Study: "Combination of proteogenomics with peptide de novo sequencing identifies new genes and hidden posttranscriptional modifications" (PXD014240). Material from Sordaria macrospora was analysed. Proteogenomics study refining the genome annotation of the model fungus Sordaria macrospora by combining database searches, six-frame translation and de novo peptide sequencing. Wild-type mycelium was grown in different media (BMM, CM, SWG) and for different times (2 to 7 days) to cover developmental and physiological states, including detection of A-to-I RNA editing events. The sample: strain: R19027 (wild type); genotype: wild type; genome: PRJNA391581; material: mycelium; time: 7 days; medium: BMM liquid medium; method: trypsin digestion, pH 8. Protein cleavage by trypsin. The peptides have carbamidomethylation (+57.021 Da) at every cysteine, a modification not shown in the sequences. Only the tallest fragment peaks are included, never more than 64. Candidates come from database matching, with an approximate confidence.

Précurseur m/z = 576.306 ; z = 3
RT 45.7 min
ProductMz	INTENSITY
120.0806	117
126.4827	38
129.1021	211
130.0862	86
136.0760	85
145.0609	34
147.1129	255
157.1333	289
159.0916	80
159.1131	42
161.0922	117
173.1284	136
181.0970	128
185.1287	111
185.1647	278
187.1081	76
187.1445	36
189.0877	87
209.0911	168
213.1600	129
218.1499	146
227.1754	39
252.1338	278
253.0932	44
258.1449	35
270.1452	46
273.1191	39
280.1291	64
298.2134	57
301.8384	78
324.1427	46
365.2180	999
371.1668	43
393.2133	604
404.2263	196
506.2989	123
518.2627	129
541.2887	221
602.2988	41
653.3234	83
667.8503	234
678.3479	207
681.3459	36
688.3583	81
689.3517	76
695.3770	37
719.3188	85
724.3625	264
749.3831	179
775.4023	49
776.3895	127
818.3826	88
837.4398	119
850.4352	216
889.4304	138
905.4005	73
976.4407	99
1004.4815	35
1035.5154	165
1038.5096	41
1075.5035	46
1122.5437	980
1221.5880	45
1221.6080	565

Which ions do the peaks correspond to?
y1 +K = 147.1129, y2 +A = 218.1499, y3 +W = 404.2263, y4 +H = 541.2887, y5 +H = 678.3479, y6 +A = 749.3831, y7 +T = 850.4352, y9 +GQ = 1035.5154, y9^2 = 518.2627, y10 +S = 1122.5437, y11 +V = 1221.6080, y12^2 +L = 667.8503, b2 +(pyro)-QP = 209.0911, b3 +A = 280.1291, b4 +L = 393.2133, b5 +L = 506.2989, y1-18 = 129.1021, y1-17 = 130.0862, y11-18^2 = 602.2988, a2 = 181.0970, a3 = 252.1338, a4 = 365.2180, internal-SG = 145.0609, internal-AL-28 = 157.1333, internal-VS-28 = 159.1131, internal-AL = 185.1287, internal-LV-28 = 185.1647, internal-VS = 187.1081, internal-LV = 213.1600, internal-LL = 227.1754, internal-SGQ = 273.1191, internal-ALL = 298.2134, internal-HW = 324.1427, Imm-W = 159.0916

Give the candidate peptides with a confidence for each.
1. (pyro)-QPALLVSGQTAHHWAK (firm)